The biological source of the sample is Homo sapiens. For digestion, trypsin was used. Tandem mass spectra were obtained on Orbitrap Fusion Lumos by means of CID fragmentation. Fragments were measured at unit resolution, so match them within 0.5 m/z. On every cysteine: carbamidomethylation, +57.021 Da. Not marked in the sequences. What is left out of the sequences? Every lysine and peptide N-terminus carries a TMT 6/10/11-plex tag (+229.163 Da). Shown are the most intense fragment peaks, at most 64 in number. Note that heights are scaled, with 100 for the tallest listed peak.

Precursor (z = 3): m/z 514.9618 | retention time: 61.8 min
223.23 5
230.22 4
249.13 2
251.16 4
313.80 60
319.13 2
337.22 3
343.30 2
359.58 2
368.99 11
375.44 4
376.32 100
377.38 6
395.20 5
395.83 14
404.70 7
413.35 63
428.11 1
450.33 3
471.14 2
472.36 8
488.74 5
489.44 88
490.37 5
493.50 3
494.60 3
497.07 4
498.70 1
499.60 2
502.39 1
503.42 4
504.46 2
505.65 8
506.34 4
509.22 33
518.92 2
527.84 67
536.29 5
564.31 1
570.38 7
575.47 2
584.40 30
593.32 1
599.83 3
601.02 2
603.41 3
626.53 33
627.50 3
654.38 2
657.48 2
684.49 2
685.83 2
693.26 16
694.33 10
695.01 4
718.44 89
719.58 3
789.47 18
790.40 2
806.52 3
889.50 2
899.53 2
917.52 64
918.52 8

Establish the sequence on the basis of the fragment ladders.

In neutral form, the 3+ precursor at m/z 514.9618 has a mass of 1541.864 Da.

y ions, from the C-terminus, starting at water plus a proton (19.018):
y1 376.32: +357.30 = K(+229.16)
y2 489.44: +113.12 = L/I
y3 626.53: +137.09 = H
Subtracting the last y ion from MH+: 916.34 = a stretch that the mass alone does not identify

b series, reading in from the N-terminus, initial value a proton (1.007):
b1 343.30: +342.29 = L/I with the terminal +229.16
b3 603.41: +260.11 = perhaps E + M, or F + L/I, or L/I + M(+15.99), or P + Y (order unknown)
b4 718.44: +115.03 = D
b5 789.47: +71.03 = A
b6 917.52: +128.05 = Q
Delta (MH+ - H2O - last b): 607.34 = a stretch that the mass alone does not identify

These steps get as far as L[260.11 Da]DAQHLK, leaving the gaps open. Mass does not tell L from I, so L stands for either.

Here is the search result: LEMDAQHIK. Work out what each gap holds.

260.11 = EM (calculated 260.083)
The peptide's calculated mass is 1541.864 Da.

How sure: 99%
Labelled peaks:
376.32 y1
489.44 y2
626.53 y3
313.80 y3^2
413.35 y5^2
536.29 y7^2
343.30 b1
603.41 b3
718.44 b4
789.47 b5
917.52 b6
527.84 b7^2
584.40 b8^2
368.99 y4-18^2
450.33 b6-18^2
509.22 precursor-18^3
377.38 y1 M+1
490.37 y2 M+1
627.50 y3 M+1
719.58 b4 M+1
790.40 b5 M+1
918.52 b6 M+1